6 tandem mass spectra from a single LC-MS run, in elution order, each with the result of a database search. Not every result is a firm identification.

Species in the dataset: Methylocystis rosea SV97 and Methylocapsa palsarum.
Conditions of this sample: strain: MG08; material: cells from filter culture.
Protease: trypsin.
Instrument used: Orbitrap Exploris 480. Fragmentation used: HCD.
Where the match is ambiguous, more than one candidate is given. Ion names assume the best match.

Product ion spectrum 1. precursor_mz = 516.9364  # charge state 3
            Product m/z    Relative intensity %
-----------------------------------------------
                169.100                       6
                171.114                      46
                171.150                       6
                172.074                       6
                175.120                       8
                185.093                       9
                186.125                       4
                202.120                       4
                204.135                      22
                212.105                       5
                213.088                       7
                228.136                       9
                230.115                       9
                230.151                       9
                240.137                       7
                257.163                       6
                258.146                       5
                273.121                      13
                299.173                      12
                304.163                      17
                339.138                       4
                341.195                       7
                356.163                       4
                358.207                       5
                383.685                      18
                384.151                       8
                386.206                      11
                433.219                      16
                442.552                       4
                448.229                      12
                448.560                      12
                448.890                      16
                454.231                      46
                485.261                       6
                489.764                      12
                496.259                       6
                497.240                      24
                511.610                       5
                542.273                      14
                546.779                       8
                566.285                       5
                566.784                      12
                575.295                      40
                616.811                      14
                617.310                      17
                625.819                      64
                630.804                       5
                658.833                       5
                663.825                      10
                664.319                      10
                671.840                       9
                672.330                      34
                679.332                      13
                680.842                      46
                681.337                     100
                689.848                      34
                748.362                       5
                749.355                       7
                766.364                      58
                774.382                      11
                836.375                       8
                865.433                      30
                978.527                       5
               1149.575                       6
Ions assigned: y1 +K(+57.02) (204.135) | y2 +H (341.195) | y4 +SN (542.273) | y5 +H (679.332) | y6 +S (766.364) | y6 2+ (383.685) | y7 +V (865.433) | y7 2+ (433.219) | y8 2+ +L (489.764) | y9 2+ +N (546.779) | y10 +G (1149.575) | y10 2+ (575.295) | y11 2+ +T (625.819) | y12 2+ +Q (689.848) | b2 +AV (171.114) | b3 +Q (299.173) | y1-H2O (186.125) | y10-H2O 2+ (566.285) | y10-NH3 2+ (566.784) | y11-H2O 2+ (616.811) | y11-NH3 2+ (617.310) | y12-H2O 2+ (680.842) | y12-NH3 2+ (681.337) | internal-GN (172.074) | internal-QT-CO (202.120) | internal-QT-H2O (212.105) | internal-VQ (228.136) | internal-QT (230.115) | internal-TGN (273.121) | internal-VQTG (386.206)
Match: AVQTGNLVSHSNHK(+57.02) (prob. 45%); or AVQTGNLVSHSNH(+57.02)K (prob. 25%); or another sequence or form (prob. 30%)
The site of the modification is ambiguous.

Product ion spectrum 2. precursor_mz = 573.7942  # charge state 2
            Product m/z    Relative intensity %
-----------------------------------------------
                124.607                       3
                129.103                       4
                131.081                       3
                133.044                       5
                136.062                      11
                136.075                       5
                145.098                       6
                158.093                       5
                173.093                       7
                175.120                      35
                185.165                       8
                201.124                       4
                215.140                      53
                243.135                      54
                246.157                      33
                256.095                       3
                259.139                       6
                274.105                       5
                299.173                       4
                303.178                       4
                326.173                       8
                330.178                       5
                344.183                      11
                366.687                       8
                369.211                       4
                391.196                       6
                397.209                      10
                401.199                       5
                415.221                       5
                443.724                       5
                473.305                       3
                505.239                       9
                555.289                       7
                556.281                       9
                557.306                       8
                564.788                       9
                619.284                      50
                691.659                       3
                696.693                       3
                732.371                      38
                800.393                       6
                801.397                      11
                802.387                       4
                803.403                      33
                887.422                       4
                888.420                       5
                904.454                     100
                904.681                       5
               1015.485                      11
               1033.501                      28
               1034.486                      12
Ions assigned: y1 +R (175.120) | y3 +TN(+0.98) (391.196) | y4 +N (505.239) | y5 +N (619.284) | y6 +I (732.371) | y6 2+ (366.687) | y7 +A (803.403) | y8 +T (904.454) | y9 +E (1033.501) | b2 +IE (243.135) | b3 +T (344.183) | b4 +A (415.221) | y1-NH3 (158.093) | y8-NH3 (887.422) | y8-H2O 2+ (443.724) | y9-H2O (1015.485) | b3-H2O (326.173) | b4-H2O (397.209) | a2 (215.140) | parent-H2O 2+ (564.788) | internal-TA-CO (145.098) | internal-TA (173.093) | internal-AIN (299.173)
Match: IETAINNTN(+0.98)R (prob. 98%)
Matched intensity: 73%

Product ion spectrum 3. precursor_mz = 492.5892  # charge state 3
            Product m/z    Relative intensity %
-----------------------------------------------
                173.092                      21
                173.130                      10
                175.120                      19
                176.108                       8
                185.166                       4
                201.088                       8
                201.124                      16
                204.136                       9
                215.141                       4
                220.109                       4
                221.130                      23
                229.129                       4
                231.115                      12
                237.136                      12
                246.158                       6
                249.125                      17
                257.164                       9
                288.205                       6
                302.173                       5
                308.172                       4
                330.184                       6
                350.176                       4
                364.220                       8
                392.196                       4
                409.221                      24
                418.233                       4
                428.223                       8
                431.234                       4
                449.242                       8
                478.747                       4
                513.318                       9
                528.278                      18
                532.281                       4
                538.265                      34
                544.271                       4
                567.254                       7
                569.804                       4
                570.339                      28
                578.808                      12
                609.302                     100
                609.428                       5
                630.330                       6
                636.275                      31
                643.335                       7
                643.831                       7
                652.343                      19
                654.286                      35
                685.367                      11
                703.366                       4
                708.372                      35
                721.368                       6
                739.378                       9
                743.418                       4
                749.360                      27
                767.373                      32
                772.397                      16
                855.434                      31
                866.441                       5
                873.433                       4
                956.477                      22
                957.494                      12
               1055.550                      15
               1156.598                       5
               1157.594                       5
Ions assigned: y1 +R (175.120) | y2 +A (246.158) | y3 +Y (409.221) | y4 +E (538.265) | y5 +A (609.302) | y6 +V (708.372) | b2 +VH (237.136) | b3 +A (308.172) | b6 +SDG (567.254) | b7 +S (654.286) | b8 +L (767.373) | b9 +V (866.441) | y2-NH3 (229.129) | y3-NH3 (392.196) | b7-H2O (636.275) | b8-H2O (749.360) | a8 (739.378) | internal-AE-CO (173.092) | internal-SL-CO (173.130) | internal-AE (201.088) | internal-SL (201.124)
Match: VHASDGSLVAEYAR with an M+1 precursor (prob. 90%)
Matched intensity: 52%

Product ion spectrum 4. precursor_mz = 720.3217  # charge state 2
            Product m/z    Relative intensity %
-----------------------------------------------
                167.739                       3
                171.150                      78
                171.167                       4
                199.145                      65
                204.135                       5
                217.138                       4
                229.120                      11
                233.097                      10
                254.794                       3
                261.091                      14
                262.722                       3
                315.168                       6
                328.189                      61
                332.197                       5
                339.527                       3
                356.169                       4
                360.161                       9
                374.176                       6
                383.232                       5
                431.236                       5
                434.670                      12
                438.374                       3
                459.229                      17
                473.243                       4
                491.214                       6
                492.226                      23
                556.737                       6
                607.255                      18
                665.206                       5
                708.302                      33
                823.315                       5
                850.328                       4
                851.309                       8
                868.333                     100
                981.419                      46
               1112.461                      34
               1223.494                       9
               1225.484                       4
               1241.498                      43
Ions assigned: none
Match: unknown

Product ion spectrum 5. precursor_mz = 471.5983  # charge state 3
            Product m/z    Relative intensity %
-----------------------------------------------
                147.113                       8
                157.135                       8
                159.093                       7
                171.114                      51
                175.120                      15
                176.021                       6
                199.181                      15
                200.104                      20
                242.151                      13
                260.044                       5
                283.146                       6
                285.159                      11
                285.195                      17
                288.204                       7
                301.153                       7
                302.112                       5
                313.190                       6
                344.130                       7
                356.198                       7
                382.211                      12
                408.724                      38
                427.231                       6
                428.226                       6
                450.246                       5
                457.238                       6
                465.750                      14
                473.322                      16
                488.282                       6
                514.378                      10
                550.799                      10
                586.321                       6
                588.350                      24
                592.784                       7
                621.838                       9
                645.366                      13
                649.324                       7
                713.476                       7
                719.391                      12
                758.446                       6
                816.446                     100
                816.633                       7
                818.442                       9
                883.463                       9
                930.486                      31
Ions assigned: y1 +R (175.120) | y3 +LK(+57.02) (473.322) | y4 +D (588.350) | y5 +M (719.391) | y6 +P (816.446) | y6 2+ (408.724) | y7 +N (930.486) | y7 2+ (465.750) | y9 2+ +GL (550.799) | y10 2+ +A (586.321) | y11 2+ +A (621.838) | b2 +AV (171.114) | b3 +A (242.151) | b4 +A (313.190) | y7-NH3 2+ (457.238) | a4 (285.195) | internal-AAG (200.104) | internal-GLN (285.159) | internal-PMD (344.130) | internal-AGLN (356.198) | internal-GLNP (382.211)
Match: AVAAGLNPMDLK(+57.02)R (prob. 70%); or another sequence or form (prob. 30%)

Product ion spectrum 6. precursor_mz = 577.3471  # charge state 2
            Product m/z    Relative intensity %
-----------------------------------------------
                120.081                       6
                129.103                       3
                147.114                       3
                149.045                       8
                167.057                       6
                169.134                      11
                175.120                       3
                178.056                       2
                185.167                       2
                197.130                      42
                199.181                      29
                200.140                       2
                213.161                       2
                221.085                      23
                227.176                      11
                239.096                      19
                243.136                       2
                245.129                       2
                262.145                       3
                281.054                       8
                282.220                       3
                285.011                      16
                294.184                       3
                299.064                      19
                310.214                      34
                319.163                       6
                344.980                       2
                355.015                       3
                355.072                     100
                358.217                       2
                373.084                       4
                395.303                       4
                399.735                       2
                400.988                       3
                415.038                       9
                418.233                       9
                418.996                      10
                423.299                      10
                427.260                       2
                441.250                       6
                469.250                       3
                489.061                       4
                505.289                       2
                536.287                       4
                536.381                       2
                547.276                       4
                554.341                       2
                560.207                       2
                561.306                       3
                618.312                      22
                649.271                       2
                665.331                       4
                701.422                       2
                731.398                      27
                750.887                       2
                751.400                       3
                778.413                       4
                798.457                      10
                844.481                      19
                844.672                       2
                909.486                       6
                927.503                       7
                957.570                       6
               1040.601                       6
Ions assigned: y1 +K (147.114) | y2 +D(+57.02) (319.163) | y5 +DAL (618.312) | y6 +I (731.398) | y9 +LPV (1040.601) | b2 +LL (227.176) | b4 +PV (423.299) | b5 +I (536.381) | y1-H2O (129.103) | a2 (199.181) | a4 (395.303) | internal-LPV (310.214)
Match: LLPVIDALD(+57.02)K (prob. 65%); or LLPVID(+57.02)ALDK (prob. 5%); or another sequence or form (prob. 30%)
The site of the modification is ambiguous.